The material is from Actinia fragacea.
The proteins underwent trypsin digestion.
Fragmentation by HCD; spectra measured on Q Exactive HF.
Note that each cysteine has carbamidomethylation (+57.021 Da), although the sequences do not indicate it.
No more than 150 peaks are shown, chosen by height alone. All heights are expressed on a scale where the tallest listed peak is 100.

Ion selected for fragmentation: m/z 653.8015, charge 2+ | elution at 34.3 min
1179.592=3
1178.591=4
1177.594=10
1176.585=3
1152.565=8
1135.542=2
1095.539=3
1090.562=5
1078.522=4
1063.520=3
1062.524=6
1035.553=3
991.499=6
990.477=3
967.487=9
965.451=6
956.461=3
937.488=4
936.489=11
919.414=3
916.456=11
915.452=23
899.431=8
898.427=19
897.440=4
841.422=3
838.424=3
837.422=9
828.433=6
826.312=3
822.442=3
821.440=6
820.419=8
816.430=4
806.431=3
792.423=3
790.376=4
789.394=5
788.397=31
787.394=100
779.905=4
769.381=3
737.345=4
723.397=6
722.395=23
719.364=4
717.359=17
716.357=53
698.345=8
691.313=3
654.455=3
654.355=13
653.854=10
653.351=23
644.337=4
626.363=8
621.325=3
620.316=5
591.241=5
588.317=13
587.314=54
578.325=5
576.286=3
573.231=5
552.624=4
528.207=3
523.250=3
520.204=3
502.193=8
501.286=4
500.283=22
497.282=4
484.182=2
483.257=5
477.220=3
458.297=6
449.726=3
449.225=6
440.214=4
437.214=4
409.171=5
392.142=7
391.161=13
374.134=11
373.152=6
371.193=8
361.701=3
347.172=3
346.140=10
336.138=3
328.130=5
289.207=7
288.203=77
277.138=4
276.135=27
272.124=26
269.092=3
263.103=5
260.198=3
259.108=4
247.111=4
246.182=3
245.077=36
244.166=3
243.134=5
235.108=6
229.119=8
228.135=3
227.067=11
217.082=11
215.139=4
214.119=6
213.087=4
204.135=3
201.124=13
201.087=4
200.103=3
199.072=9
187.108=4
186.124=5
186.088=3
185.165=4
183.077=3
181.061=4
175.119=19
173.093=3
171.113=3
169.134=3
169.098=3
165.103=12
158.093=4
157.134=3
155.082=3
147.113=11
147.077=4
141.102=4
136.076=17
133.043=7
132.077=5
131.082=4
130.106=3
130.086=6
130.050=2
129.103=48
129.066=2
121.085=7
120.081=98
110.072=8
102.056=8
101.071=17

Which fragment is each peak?
101.071 (imm Q); 102.056 (a1); 120.081 (imm F); 121.085 (imm F M+1); 158.093 (y1-NH3); 173.093 (int. AE-CO); 175.119 (y1); 183.077 (int. AE-H2O); 200.103 (int. QA); 201.087 (int. AE); 201.124 (int. DL-CO); 213.087 (int. PD); 217.082 (a2); 227.067 (b2-H2O); 229.119 (int. DL); 235.108 (int. DF-CO); 245.077 (b2); 263.103 (int. DF); 276.135 (int. FQ); 277.138 (int. FQ M+1); 288.203 (y2); 289.207 (y2 M+1); 347.172 (int. FQA); 374.134 (b3-H2O); 391.161 (int. DFQ); 392.142 (b3); 449.225 (y8-H2O²⁺); 449.726 (y8-H2O²⁺ M+1); 483.257 (y4-NH3); 500.283 (y4); 501.286 (y4 M+1); 502.193 (b4-H2O); 520.204 (b4); 523.250 (y9-NH3²⁺); 573.231 (b5-H2O); 587.314 (y5); 588.317 (y5 M+1); 591.241 (b5); 698.345 (y6-H2O); 716.357 (y6); 717.359 (y6 M+1); 769.381 (y7-H2O); 787.394 (y7); 788.397 (y7 M+1); 789.394 (y7 M+2); 897.440 (y8-H2O); 898.427 (y8-NH3); 899.431 (y8-NH3 M+1); 915.452 (y8); 916.456 (y8 M+1); 1062.524 (y9); 1063.520 (y9 M+1)

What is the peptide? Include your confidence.
EDFQAESPDLR 99%

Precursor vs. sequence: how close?
Error +3.6 ppm vs. calculated m/z 653.7991.

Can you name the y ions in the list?
y1, y2, y4, y5, y6, y7, y8 and y9.

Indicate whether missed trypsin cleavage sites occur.
No missed cleavages.